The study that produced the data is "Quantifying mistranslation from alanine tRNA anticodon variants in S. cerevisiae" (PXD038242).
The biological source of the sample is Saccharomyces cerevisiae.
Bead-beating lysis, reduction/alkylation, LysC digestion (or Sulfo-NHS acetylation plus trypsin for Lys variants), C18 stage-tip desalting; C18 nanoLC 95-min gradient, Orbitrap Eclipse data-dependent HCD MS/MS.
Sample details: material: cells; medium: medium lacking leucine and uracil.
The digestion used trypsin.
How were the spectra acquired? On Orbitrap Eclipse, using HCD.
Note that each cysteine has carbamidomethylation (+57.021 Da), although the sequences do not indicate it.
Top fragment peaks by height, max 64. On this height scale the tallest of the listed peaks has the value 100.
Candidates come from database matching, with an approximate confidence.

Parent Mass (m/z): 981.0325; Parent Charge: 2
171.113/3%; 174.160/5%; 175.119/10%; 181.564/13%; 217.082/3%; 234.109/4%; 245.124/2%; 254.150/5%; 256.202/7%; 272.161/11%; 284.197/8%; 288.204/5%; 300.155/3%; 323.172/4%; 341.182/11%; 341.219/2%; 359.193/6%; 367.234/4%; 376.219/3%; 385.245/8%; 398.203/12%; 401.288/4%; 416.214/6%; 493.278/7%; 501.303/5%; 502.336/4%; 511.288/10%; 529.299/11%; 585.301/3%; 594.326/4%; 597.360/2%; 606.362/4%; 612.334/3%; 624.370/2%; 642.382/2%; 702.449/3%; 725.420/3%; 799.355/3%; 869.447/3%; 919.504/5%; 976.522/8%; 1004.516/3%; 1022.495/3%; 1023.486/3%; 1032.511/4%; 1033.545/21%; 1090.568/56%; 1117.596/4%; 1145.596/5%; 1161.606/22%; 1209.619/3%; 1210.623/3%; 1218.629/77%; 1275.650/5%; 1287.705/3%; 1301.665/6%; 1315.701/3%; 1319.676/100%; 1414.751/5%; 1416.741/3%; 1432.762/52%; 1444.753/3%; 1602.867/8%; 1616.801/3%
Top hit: IGSTK[Acetyl]LTGAGGGGCSLTLLR, 95%
Modifications: acetylation on K5; Chemical formula: C82H145N25O28S; Share of listed intensity explained: 80%; Cleavages seen: 15 of 19; Observed mass: 1960.050 Da
Fragment assignments:
171.113/3% b2; 174.160/5% unknown; 175.119/10% y1; 181.564/13% unknown; 217.082/3% unknown; 234.109/4% unknown; 245.124/2% unknown; 254.150/5% internal TK[Acetyl]-H2O; 256.202/7% internal K[Acetyl]L-CO; 272.161/11% internal TK[Acetyl]; 284.197/8% internal K[Acetyl]L; 288.204/5% y2; 300.155/3% unknown; 323.172/4% unknown; 341.182/11% b4-H2O; 341.219/2% unknown; 359.193/6% b4; 367.234/4% internal TK[Acetyl]L-H2O; 376.219/3% unknown; 385.245/8% internal TK[Acetyl]L; 398.203/12% unknown; 401.288/4% y3; 416.214/6% internal GSTK[Acetyl]; 493.278/7% unknown; 501.303/5% a5; 502.336/4% y4; 511.288/10% b5-H2O; 529.299/11% b5; 585.301/3% unknown; 594.326/4% unknown; 597.360/2% unknown; 606.362/4% unknown; 612.334/3% unknown; 624.370/2% b6-H2O; 642.382/2% b6; 702.449/3% y6; 725.420/3% b7-H2O; 799.355/3% unknown; 869.447/3% unknown; 919.504/5% y8; 976.522/8% y9; 1004.516/3% unknown; 1022.495/3% unknown; 1023.486/3% unknown; 1032.511/4% unknown; 1033.545/21% y10; 1090.568/56% y11; 1117.596/4% unknown; 1145.596/5% unknown; 1161.606/22% y12; 1209.619/3% unknown; 1210.623/3% unknown; 1218.629/77% y13; 1275.650/5% unknown; 1287.705/3% unknown; 1301.665/6% y14-H2O; 1315.701/3% unknown; 1319.676/100% y14; 1414.751/5% y15-H2O; 1416.741/3% unknown; 1432.762/52% y15; 1444.753/3% unknown; 1602.867/8% y16; 1616.801/3% unknown